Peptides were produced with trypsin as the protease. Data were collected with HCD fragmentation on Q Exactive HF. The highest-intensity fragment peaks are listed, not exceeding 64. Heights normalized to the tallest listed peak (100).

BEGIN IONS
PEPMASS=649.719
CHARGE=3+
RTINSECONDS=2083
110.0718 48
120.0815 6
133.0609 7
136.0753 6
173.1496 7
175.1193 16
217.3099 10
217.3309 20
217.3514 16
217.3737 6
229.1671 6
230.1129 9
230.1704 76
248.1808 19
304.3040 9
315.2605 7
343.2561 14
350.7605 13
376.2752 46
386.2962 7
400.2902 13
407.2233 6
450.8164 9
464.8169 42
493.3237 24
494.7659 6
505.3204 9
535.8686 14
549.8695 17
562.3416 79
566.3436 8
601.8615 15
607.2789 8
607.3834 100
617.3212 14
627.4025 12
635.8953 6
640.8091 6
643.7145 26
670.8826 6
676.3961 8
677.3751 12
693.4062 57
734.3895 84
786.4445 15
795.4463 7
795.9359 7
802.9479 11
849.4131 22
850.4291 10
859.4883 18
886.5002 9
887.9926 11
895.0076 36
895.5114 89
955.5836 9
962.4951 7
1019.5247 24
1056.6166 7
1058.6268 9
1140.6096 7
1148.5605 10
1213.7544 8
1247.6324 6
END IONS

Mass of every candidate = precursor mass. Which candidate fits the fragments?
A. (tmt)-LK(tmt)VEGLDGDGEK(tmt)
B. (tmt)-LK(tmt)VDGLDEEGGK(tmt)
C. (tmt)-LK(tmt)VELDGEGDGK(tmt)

A, sequence (tmt)-LK(tmt)VEGLDGDGEK(tmt).

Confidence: 0.99
Interpreted peaks: 230.1704 [intact tag] | 315.2605 [a1+] | 343.2561 [b1+] | 350.7605 [b2++] | 376.2752 [y1+] | 400.2902 [b3++] | 464.8169 [b4++] | 493.3237 [b5++] | 505.3204 [y2+] | 549.8695 [b6++] | 562.3416 [y3+] | 607.3834 [b7++] | 635.8953 [b8++] | 643.7145 [parent-H2O+++] | 677.3751 [y4+] | 693.4062 [b9++] | 734.3895 [y5+] | 786.4445 [b11++] | 802.9479 [y11++] | 849.4131 [y6+] | 962.4951 [y7+] | 1019.5247 [y8+] | 1148.5605 [y9+] | 1213.7544 [b7+] | 1247.6324 [y10+]